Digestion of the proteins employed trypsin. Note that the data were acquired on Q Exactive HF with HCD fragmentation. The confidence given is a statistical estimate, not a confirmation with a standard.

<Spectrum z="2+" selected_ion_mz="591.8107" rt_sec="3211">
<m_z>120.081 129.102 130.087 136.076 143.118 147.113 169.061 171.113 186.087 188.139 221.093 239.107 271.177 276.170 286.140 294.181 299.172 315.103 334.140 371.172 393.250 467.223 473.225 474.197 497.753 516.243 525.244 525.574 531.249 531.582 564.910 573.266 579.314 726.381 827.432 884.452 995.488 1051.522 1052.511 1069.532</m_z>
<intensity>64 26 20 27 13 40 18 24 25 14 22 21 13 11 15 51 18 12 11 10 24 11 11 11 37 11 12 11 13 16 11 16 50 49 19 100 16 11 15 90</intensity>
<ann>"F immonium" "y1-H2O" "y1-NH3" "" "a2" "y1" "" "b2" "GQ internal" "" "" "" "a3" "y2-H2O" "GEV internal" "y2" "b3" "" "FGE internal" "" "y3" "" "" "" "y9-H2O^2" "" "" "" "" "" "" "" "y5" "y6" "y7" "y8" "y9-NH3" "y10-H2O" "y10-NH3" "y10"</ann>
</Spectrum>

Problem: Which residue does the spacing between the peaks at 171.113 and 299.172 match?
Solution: Between the peaks lies a gap of 128.059, matching glutamine (Q), for which the residue mass is 128.059.

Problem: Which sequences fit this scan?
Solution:
  IGQGTFGEVFK	0.99

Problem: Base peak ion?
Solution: The peak at m/z 884.452 is assigned to y8, which represents the last 8 residues (GTFGEVFK), charge 1+.

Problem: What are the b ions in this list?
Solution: b2 and b3.